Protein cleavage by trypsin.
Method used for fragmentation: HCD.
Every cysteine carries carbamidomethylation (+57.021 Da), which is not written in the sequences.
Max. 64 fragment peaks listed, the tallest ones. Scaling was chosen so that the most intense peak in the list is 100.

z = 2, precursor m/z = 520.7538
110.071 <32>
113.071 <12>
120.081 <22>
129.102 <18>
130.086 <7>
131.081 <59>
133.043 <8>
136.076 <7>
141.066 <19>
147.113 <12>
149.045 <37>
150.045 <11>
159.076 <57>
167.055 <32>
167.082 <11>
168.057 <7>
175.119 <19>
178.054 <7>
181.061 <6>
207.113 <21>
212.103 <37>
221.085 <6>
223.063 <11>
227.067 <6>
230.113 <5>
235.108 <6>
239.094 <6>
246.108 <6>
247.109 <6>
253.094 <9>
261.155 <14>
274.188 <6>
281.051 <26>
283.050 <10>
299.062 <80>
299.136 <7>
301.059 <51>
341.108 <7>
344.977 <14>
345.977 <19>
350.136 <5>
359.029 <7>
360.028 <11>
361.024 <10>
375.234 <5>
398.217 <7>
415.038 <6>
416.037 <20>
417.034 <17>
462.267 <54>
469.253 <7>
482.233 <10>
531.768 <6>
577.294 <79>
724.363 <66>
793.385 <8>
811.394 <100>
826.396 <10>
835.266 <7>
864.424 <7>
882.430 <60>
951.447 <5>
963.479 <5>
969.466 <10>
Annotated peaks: 175.119 = y1 +R, 274.188 = y2 +V, 375.234 = y3 +T, 462.267 = y4 +S, 577.294 = y5 +D, 724.363 = y6 +F, 811.394 = y7 +S, 882.430 = y8 +A, 969.466 = y9 +S, 159.076 = b2 +AS, 230.113 = b3 +A, 793.385 = y7-H2O, 864.424 = y8-H2O, 951.447 = y9-H2O, 141.066 = b2-H2O, 212.103 = b3-H2O, 299.136 = b4-H2O, 131.081 = a2, 207.113 = internal-SF-CO, 235.108 = internal-SF, 246.108 = internal-SAS, 350.136 = internal-SFD, 120.081 = Imm-F
Best candidate: ASASFDSTVR 0.99
Mods: none; Precursor error: -0.4 ppm; Explained intensity: 53%; Bond coverage: 9 of 9; Residues whose order the peaks leave open: none